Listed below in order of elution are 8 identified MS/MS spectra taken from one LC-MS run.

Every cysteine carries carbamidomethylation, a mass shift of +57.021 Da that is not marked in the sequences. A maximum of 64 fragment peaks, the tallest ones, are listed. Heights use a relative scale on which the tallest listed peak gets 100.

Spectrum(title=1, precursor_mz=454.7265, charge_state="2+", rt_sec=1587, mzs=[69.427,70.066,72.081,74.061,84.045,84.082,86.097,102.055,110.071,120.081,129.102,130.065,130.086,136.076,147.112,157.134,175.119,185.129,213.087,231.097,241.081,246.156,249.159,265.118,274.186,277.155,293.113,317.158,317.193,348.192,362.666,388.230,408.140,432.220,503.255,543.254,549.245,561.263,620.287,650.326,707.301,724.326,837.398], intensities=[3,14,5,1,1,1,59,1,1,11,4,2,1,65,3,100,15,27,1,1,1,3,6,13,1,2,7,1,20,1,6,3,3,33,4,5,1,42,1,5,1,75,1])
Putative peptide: ALYEDAAR - 0.99
Molecular formula: C39H61N11O14
Matched peaks: [(84.045, "immonium E-H2O"), (86.097, "immonium L/I"), (102.055, "immonium E"), (136.076, "immonium Y"), (157.134, "a2+"), (175.119, "y1+"), (185.129, "b2+"), (246.156, "y2+"), (249.159, "int(LY-CO)"), (265.118, "int(YE-CO)"), (277.155, "int(LY)"), (293.113, "int(YE)"), (317.193, "y3+"), (348.192, "b3+"), (362.666, "y6++"), (408.140, "int(YED)"), (432.220, "y4+"), (543.254, "y5-H2O+"), (561.263, "y5+"), (707.301, "y6-NH3+"), (724.326, "y6+")]

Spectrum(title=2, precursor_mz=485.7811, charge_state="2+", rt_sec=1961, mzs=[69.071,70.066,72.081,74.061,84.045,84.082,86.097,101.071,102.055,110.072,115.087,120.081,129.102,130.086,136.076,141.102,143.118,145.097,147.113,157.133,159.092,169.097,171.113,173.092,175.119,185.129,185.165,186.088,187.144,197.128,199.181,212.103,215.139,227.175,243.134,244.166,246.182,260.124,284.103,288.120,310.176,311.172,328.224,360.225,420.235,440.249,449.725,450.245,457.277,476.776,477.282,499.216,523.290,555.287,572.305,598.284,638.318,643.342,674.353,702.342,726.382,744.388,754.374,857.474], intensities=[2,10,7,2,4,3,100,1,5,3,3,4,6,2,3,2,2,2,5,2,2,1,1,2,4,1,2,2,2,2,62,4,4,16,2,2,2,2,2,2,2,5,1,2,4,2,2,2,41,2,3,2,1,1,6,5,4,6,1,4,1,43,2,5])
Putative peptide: IITADPNVK - 0.99
Molecular formula: C43H75N11O14
Matched peaks: [(70.066, "immonium P"), (72.081, "immonium V"), (74.061, "immonium T"), (84.082, "immonium K-NH3"), (86.097, "immonium L/I"), (129.102, "y1-H2O+"), (130.086, "y1-NH3+"), (145.097, "int(TA-CO)"), (147.113, "y1+"), (173.092, "int(TA)"), (187.144, "int(IT-CO)"), (197.128, "int(IT-H2O)"), (199.181, "a2+"), (212.103, "int(PN)"), (215.139, "int(IT)"), (227.175, "b2+"), (246.182, "y2+"), (288.120, "int(TAD)"), (311.172, "int(PNV)"), (328.224, "b3+"), (360.225, "y3+"), (420.235, "y8-H2O++"), (440.249, "y4-NH3+"), (457.277, "y4+"), (476.776, "prec-H2O++"), (572.305, "y5+"), (643.342, "y6+"), (726.382, "y7-H2O+"), (744.388, "y7+"), (857.474, "y8+")]

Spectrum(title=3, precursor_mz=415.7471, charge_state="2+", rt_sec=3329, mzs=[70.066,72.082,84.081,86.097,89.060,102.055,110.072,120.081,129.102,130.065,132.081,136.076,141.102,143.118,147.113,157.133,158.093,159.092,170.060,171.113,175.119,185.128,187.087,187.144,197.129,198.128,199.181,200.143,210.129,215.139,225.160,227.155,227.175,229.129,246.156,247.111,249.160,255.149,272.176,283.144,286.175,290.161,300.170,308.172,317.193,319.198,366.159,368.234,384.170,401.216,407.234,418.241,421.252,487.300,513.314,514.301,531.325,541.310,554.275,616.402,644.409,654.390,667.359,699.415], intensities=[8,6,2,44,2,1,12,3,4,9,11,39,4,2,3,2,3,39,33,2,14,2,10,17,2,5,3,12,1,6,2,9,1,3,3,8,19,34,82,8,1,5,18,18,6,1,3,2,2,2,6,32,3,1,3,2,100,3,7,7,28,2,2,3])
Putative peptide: WIITAAR - 0.99
Molecular formula: C39H63N11O9
Matched peaks: [(86.097, "immonium L/I"), (158.093, "y1-NH3+"), (159.092, "immonium W"), (175.119, "y1+"), (187.144, "int(IT-CO)"), (197.129, "int(IT-H2O)"), (199.181, "int(II-CO)"), (215.139, "int(IT)"), (227.175, "int(II)"), (229.129, "y2-NH3+"), (246.156, "y2+"), (272.176, "a2+"), (286.175, "int(ITA)"), (300.170, "b2+"), (317.193, "y3+"), (401.216, "y4-NH3+"), (407.234, "prec-NH3++"), (418.241, "y4+"), (513.314, "y5-H2O+"), (514.301, "b4+"), (531.325, "y5+"), (644.409, "y6+")]

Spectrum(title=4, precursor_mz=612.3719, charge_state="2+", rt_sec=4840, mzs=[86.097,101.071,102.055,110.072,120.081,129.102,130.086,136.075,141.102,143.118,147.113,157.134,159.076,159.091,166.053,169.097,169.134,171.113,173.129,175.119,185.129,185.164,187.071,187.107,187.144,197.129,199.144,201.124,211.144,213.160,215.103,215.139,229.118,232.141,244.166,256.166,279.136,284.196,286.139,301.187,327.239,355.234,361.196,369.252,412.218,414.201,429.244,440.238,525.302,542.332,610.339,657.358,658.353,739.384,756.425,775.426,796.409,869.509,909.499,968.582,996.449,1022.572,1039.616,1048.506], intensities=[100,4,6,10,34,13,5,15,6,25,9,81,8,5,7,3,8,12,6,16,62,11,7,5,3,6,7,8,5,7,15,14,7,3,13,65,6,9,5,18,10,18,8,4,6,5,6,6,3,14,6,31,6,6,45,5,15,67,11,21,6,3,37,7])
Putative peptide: AIAVLVDLQGPK - 0.99
Molecular formula: C56H98N14O16
Matched peaks: [(86.097, "immonium L/I"), (101.071, "immonium Q"), (129.102, "y1-H2O+"), (130.086, "y1-NH3+"), (143.118, "int(AV-CO)"), (147.113, "y1+"), (157.134, "a2+"), (171.113, "int(AV)"), (185.129, "b2+"), (185.164, "int(VL-CO)"), (187.107, "int(VD-CO)"), (201.124, "int(DL-CO)"), (213.160, "int(VL)"), (215.103, "int(VD)"), (229.118, "int(DL)"), (244.166, "y2+"), (256.166, "b3+"), (284.196, "int(IAV)"), (301.187, "y3+"), (327.239, "a4+"), (355.234, "b4+"), (412.218, "y4-NH3+"), (414.201, "int(DLQG)"), (429.244, "y4+"), (525.302, "y5-NH3+"), (542.332, "y5+"), (657.358, "y6+"), (756.425, "y7+"), (869.509, "y8+"), (968.582, "y9+"), (1039.616, "y10+")]

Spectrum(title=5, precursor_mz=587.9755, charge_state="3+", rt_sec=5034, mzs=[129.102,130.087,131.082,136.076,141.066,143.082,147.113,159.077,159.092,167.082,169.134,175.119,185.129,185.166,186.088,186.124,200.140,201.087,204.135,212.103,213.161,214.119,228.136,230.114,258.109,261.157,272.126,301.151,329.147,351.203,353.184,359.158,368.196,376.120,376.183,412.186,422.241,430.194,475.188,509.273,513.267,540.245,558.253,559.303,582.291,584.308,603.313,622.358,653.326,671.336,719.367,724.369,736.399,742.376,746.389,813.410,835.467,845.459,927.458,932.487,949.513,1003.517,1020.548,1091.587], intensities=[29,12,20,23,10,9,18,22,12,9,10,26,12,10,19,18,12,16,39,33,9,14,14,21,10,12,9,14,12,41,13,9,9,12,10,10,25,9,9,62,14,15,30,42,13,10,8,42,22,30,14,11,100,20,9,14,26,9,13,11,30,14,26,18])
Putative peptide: ASAAEQLAANVNLSAFGK - 0.99
Molecular formula: C76H124N22O26
Matched peaks: [(129.102, "y1-H2O+"), (130.087, "y1-NH3+"), (131.082, "a2+"), (141.066, "b2-H2O+"), (143.082, "int(AA)"), (147.113, "y1+"), (159.077, "b2+"), (185.129, "int(LA)"), (186.088, "int(AN)"), (186.124, "y2-H2O+"), (200.140, "int(NL-CO)"), (201.087, "int(AE)"), (204.135, "y2+"), (212.103, "b3-H2O+"), (214.119, "int(NV)"), (228.136, "int(NL)"), (230.114, "b3+"), (258.109, "int(EQ)"), (272.126, "int(AAE)"), (301.151, "b4+"), (329.147, "int(AEQ)"), (351.203, "y3+"), (359.158, "int(SAAE)"), (412.186, "b5-H2O+"), (422.241, "y4+"), (430.194, "b5+"), (509.273, "y5+"), (540.245, "b6-H2O+"), (558.253, "b6+"), (622.358, "y6+"), (653.326, "b7-H2O+"), (671.336, "b7+"), (719.367, "y7-NH3+"), (724.369, "b8-H2O+"), (736.399, "y7+"), (742.376, "b8+"), (813.410, "b9+"), (835.467, "y8+"), (927.458, "b10+"), (932.487, "y9-NH3+"), (949.513, "y9+"), (1003.517, "y10-NH3+"), (1020.548, "y10+"), (1091.587, "y11+")]

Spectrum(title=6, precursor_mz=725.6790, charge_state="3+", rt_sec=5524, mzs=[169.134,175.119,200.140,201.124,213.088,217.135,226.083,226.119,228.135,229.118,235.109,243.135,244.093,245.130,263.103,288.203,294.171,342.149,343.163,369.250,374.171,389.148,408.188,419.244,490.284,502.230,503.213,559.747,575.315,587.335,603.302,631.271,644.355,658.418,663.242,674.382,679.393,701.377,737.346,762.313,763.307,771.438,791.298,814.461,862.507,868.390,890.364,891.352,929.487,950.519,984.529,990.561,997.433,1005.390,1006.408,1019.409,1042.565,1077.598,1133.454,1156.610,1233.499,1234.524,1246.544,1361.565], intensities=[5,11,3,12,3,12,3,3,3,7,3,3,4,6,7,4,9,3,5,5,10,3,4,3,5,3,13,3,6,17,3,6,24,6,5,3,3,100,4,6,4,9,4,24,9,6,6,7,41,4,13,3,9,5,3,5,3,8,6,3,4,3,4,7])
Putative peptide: GAPFEECVENIDIGGPAMIR - 0.99
Molecular formula: C93H147N25O31S2
Matched peaks: [(175.119, "y1+"), (200.140, "int(NI-CO)"), (201.124, "int(VE-CO)"), (217.135, "int(PF-CO)"), (226.083, "int(EN-H2O)"), (226.119, "b3+"), (228.135, "int(NI)"), (229.118, "int(VE)"), (244.093, "int(EN)"), (245.130, "int(PF)"), (288.203, "y2+"), (294.171, "y5++"), (343.163, "int(VEN)"), (374.171, "int(PFE)"), (389.148, "int(ECV)"), (419.244, "y3+"), (490.284, "y4+"), (502.230, "b5+"), (503.213, "int(PFEE)"), (587.335, "y5+"), (631.271, "b6+"), (644.355, "y6+"), (663.242, "int(PFEEC)"), (701.377, "y7+"), (762.313, "int(PFEECV)"), (763.307, "a7+"), (791.298, "b7+"), (814.461, "y8+"), (890.364, "b8+"), (929.487, "y9+"), (1019.409, "b9+"), (1042.565, "y10+"), (1133.454, "b10+"), (1156.610, "y11+"), (1246.544, "b11+"), (1361.565, "b12+")]

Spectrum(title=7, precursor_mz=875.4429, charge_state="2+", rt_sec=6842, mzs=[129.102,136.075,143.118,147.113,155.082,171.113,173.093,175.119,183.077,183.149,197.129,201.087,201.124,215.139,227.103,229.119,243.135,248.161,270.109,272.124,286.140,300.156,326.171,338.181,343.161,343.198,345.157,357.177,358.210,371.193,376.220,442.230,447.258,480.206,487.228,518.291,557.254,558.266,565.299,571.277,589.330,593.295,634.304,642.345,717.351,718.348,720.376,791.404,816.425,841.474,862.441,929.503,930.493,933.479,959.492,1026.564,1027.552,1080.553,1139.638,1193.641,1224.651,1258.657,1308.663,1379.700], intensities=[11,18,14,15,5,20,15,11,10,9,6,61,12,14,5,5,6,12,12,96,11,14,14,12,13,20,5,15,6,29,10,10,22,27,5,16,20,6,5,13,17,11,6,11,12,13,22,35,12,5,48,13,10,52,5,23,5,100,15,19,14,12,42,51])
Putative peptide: AEAVADIFAAAMAAAQTK - 0.99
Molecular formula: C76H124N20O25S
Matched peaks: [(129.102, "y1-H2O+"), (143.118, "int(AV-CO)"), (147.113, "y1+"), (171.113, "int(AV)"), (173.093, "a2+"), (183.077, "b2-H2O+"), (201.087, "b2+"), (201.124, "int(DI-CO)"), (229.119, "int(DI)"), (248.161, "y2+"), (272.124, "b3+"), (286.140, "int(VAD)"), (300.156, "int(EAV)"), (343.198, "a4+"), (345.157, "int(AAAM)"), (357.177, "int(AVAD)"), (358.210, "y3-H2O+"), (371.193, "b4+"), (376.220, "y3+"), (442.230, "b5+"), (447.258, "y4+"), (518.291, "y5+"), (557.254, "b6+"), (589.330, "y6+"), (720.376, "y7+"), (791.404, "y8+"), (862.441, "y9+"), (933.479, "y10+"), (959.492, "b10+"), (1080.553, "y11+"), (1193.641, "y12+"), (1308.663, "y13+"), (1379.700, "y14+")]

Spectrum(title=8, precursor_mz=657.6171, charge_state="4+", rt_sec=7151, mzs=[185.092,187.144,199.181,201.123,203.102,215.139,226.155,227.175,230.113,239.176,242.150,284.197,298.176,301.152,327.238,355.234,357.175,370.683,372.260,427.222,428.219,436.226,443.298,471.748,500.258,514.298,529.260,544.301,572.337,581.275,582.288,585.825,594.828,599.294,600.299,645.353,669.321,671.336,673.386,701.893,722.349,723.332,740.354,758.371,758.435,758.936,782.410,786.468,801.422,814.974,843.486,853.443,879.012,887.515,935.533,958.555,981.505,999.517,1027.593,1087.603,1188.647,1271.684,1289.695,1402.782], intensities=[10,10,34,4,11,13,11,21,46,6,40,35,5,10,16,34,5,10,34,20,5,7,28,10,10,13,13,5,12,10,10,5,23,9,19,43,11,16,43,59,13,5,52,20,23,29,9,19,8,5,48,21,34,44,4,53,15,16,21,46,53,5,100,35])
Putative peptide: TALQDAASIAGLIITTEATITEAPKK - 0.99
Molecular formula: C115H199N29O40
Matched peaks: [(185.092, "int(TT-H2O)"), (187.144, "int(IT-CO)"), (199.181, "int(LI-CO)"), (201.123, "int(SI)"), (203.102, "int(TT)"), (215.139, "int(IT)"), (226.155, "int(PK)"), (227.175, "int(LI)"), (230.113, "int(AAS)"), (242.150, "int(LQ)"), (284.197, "int(GLI)"), (355.234, "y3-NH3+"), (357.175, "int(LQD)"), (372.260, "y3+"), (443.298, "y4+"), (529.260, "b5+"), (544.301, "y10++"), (572.337, "y5+"), (582.288, "b6-H2O+"), (585.825, "y11-H2O++"), (594.828, "y11++"), (600.299, "b6+"), (645.353, "y12++"), (671.336, "b7+"), (673.386, "y6+"), (701.893, "y13++"), (740.354, "b8-H2O+"), (758.371, "b8+"), (758.435, "y14++"), (758.936, "y14++ isotope"), (786.468, "y7+"), (814.974, "y15++"), (843.486, "y16++"), (853.443, "b9-H2O+"), (879.012, "y17++"), (887.515, "y8+"), (958.555, "y9+"), (981.505, "b11-H2O+"), (999.517, "b11+"), (1087.603, "y10+"), (1188.647, "y11+"), (1271.684, "y12-H2O+"), (1289.695, "y12+"), (1402.782, "y13+")]

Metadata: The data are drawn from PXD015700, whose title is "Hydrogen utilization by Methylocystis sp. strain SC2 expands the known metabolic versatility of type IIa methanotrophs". Species of origin: Methylocystis hydrogenophila. Recorded for this sample: strain: SC2; material: cells. Cleaved with trypsin. Data acquired on Q Exactive.